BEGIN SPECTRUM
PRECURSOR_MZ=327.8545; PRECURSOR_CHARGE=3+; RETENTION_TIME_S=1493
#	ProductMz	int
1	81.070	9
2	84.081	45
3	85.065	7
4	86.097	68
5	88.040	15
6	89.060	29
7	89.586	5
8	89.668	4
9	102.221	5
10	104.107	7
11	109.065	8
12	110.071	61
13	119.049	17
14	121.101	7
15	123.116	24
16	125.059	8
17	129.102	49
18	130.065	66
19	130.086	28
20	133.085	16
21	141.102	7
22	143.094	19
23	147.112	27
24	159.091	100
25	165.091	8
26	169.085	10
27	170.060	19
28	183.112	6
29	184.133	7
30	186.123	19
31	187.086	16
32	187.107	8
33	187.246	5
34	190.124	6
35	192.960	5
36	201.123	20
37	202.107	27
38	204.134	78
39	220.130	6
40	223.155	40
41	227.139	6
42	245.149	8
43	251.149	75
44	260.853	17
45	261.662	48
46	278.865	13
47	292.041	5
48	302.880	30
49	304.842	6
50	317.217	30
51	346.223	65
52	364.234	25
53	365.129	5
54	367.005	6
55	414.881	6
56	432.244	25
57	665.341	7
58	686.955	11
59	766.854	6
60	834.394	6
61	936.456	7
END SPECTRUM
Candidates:
#1 HLLWDLGK (99%)
Modifications: none; Theoretical neutral mass: 980.5444 Da; Matched intensity: 58%; Cleavages seen: 6 of 7; Protein: Succinate dehydrogenase cytochrome b560 subunit, mitochondrial (Sdhc, Q9CZB0); Residues whose order the peaks leave open: H1-L2
Ions assigned: 84.081 is Imm-K-NH3, 86.097 is Imm-L/I, 88.040 is Imm-D, 110.071 is Imm-H, 129.102 is y1-H2O, 130.086 is y1-NH3, 147.112 is y1, 159.091 is Imm-W, 186.123 is y2-H2O, 187.107 is y2-NH3, 204.134 is y2, 223.155 is a2, 251.149 is b2, 317.217 is y3, 346.223 is b3-H2O, 364.234 is b3, 432.244 is y4, 665.341 is b5

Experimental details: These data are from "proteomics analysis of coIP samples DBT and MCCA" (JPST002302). The sample analysed here came from Mus musculus. Sample details: treatment: anti-MCCA antibody pull-down. The protease used was trypsin. Setup: Q Exactive, HCD.